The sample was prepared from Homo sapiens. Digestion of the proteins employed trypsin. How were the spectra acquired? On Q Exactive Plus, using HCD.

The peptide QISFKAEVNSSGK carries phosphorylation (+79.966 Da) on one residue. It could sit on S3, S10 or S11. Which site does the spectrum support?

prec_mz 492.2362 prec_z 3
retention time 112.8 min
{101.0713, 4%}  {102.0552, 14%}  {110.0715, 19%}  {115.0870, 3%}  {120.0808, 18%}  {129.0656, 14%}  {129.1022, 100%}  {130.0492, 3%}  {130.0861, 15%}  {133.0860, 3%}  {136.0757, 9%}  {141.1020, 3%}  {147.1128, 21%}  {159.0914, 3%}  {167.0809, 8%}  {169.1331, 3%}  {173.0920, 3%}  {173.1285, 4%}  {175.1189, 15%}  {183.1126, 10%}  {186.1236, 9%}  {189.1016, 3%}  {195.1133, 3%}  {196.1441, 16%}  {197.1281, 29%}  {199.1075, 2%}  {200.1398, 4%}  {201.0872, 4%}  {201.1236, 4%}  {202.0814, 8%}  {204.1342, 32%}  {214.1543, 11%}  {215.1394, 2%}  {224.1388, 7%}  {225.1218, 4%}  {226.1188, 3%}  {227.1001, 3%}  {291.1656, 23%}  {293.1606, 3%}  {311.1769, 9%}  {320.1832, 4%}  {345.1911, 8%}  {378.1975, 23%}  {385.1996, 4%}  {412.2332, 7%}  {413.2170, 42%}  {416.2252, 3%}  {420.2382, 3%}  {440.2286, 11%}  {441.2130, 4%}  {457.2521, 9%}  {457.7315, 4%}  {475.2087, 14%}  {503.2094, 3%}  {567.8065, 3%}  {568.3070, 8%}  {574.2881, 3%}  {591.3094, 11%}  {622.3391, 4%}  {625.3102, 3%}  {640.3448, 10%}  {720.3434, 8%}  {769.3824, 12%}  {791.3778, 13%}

Placement on S3 fits y4+ at 378.1975, y6+ at 591.3094 and y7+ at 720.3434; placement on S10 does not. The ions y3+ at 291.1656, y4+ at 378.1975 and y6+ at 591.3094 fit S3 and not S11. The modification resides on S3; written in full, QIS[Phospho]FKAEVNSSGK.

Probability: 0.99
Annotation:
147.1128  y1+
204.1342  y2+
291.1656  y3+
378.1975  y4+
591.3094  y6+
720.3434  y7+
129.1022  y1-H2O+
130.0861  y1-NH3+
186.1236  y2-H2O+
475.2087  y5-NH3+
574.2881  y6-NH3+
224.1388  b2-H2O+
225.1218  b2-NH3+
101.0713  a1+
214.1543  a2+
102.0552  immonium E
120.0808  immonium F